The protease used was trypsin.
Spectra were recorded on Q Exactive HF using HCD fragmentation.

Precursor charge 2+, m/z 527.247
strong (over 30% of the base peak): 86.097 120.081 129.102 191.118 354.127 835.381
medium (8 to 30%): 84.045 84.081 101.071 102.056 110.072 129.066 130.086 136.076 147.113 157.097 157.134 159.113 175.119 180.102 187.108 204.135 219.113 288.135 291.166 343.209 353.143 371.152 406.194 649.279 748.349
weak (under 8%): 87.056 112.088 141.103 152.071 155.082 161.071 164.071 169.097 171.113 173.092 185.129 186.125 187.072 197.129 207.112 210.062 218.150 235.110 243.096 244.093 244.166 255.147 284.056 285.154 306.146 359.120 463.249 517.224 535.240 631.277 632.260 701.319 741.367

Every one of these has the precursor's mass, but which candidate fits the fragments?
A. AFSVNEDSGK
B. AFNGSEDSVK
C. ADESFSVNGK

A; AFSVNEDSGK. Matched b and y ions: 10 for A, 3 for B and 3 for C.

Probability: 0.99
Fragment annotation: 120.081: immonium F | 191.118: a_2 | 129.102: y_1-H2O | 835.381: y_8 | 649.279: y_6 | 219.113: b_2 | 291.166: y_3 | 147.113: y_1 | 84.081: immonium K-NH3 | 406.194: y_4 | 130.086: y_1-NH3 | 102.056: immonium E | 288.135: b_3-H2O | 748.349: y_7 | 84.045: immonium E-H2O | 187.108: y_2-NH3 | 204.135: y_2 | 244.093: internal-NE | 535.240: y_5 | 207.112: internal-FS-CO | 235.110: internal-FS | 359.120: internal-NED | 306.146: b_3 | 186.125: y_2-H2O | 87.056: immonium N | 517.224: y_5-H2O | 631.277: b_6-NH3